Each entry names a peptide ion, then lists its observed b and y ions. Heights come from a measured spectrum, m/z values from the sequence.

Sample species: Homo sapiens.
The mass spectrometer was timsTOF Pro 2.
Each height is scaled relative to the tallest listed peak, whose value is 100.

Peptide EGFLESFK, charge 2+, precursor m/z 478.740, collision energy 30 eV
294.181|78% [y2] 381.213|88% [y3] 510.256|100% [y4] 623.340|98% [y5]
770.408|43% [y6] 827.430|30% [y7]

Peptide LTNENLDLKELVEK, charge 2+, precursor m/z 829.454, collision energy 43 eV
375.224|71% [y3] 488.308|97% [y4] 572.267|55% [b5] 617.350|11% [y5]
685.352|56% [b6] 745.445|99% [y6] 800.378|68% [b7] 858.529|64% [y7]
913.463|90% [b8] 973.556|47% [y8] 1086.641|75% [y9] 1170.600|100% [b10]
1200.683|60% [y10] 1283.684|54% [b11] 1329.726|51% [y11]

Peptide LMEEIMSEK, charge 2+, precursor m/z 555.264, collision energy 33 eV
245.132|47% [b2] 363.187|72% [y3] 374.174|50% [b3] 494.228|59% [y4]
503.217|57% [b4] 607.312|45% [y5] 736.355|64% [y6] 865.397|100% [y7]
996.438|51% [y8]

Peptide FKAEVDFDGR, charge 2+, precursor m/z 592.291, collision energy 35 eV
232.140|41% [y2] 276.171|51% [b2] 347.167|49% [y3] 347.208|43% [b3]
476.250|15% [b4] 494.236|28% [y4] 575.319|24% [b5] 609.263|100% [y5]
690.346|23% [b6] 708.331|30% [y6] 837.374|72% [y7] 837.414|9% [b7]
908.411|99% [y8] 952.441|10% [b8] 1009.463|22% [b9] 1036.506|26% [y9]

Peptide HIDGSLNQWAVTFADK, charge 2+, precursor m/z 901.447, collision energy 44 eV
251.150|53% [b2] 480.245|16% [y4] 581.293|67% [y5] 680.361|45% [y6]
737.358|39% [b7] 751.398|32% [y7] 865.416|46% [b8] 937.478|44% [y8]
1051.496|23% [b9] 1122.533|29% [b10] 1179.579|33% [y10] 1221.601|31% [b11]
1469.717|18% [b13] 1540.754|57% [b14] 1551.744|32% [y14] 1664.828|100% [y15]

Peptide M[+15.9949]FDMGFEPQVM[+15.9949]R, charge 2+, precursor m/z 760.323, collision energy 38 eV
295.111|54% [b2] 410.138|42% [b3] 541.179|97% [b4] 549.281|26% [y4]
598.200|41% [b5] 646.334|100% [y5] 745.268|34% [b6] 775.377|40% [y6]
874.311|37% [b7] 922.445|98% [y7] 979.467|64% [y8] 1110.507|22% [y9]
1198.491|16% [b10] 1225.534|23% [y10]

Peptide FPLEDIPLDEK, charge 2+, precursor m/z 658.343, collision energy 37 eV
276.155|61% [y2] 358.213|40% [b3] 391.182|86% [y3] 487.255|52% [b4]
504.266|77% [y4] 601.319|77% [y5] 602.282|69% [b5] 714.403|37% [y6]
715.366|65% [b6] 812.419|40% [b7] 829.430|43% [y7] 925.503|44% [b8]
958.473|100% [y8] 1040.530|34% [b9] 1071.557|51% [y9] 1168.610|30% [y10]
1169.573|8% [b10]

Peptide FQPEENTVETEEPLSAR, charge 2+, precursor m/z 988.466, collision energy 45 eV
276.134|88% [b2] 333.188|83% [y3] 446.272|71% [y4] 543.325|77% [y5]
631.272|53% [b5] 672.367|43% [y6] 745.315|54% [b6] 801.410|79% [y7]
846.363|46% [b7] 902.458|58% [y8] 945.431|100% [b8] 1031.500|28% [y9]
1074.474|45% [b9] 1130.569|40% [y10] 1175.521|33% [b10] 1231.616|54% [y11]
1304.564|57% [b11] 1345.659|9% [y12] 1433.607|21% [b12] 1474.702|10% [y13]
1643.744|77% [b14]

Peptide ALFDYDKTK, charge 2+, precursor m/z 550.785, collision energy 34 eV
376.255|29% [y3] 491.282|69% [y4] 654.346|50% [y5] 769.373|56% [y6]
853.409|100% [b7] 916.441|72% [y7] 1029.525|45% [y8]

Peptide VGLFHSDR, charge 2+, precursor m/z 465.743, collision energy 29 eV
270.181|15% [b3] 377.178|50% [y3] 417.250|53% [b4] 514.237|100% [y4]
661.305|52% [y5] 756.367|51% [b7] 774.389|29% [y6] 831.411|32% [y7]

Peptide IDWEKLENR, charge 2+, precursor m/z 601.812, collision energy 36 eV
289.162|33% [y2] 418.204|61% [y3] 531.289|49% [y4] 659.383|100% [y5]
788.426|86% [y6] 914.462|33% [b7] 974.505|39% [y7] 1089.532|41% [y8]

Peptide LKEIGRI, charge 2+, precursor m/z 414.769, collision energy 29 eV
345.224|24% [y3] 371.229|15% [b3] 458.309|26% [y4] 587.351|100% [y5]
697.436|14% [b6] 715.446|51% [y6]

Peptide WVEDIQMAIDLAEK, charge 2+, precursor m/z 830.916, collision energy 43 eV
460.277|22% [y4] 530.225|44% [b4] 575.304|54% [y5] 688.388|63% [y6]
759.425|100% [y7] 890.465|43% [y8] 1018.524|21% [y9] 1375.677|44% [y12]

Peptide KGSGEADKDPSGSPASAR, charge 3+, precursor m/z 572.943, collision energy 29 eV
415.212|100% [y9^2] 501.278|43% [y5] 530.257|38% [b6] 536.773|87% [y11^2]
565.260|84% [b12^2] 588.310|43% [y6] 608.776|76% [b13^2] 645.284|9% [b7]
645.331|42% [y7] 732.363|48% [y8] 771.855|73% [b17^2] 773.379|10% [b8]
829.416|46% [y9] 888.406|60% [b9] 1072.491|7% [b11]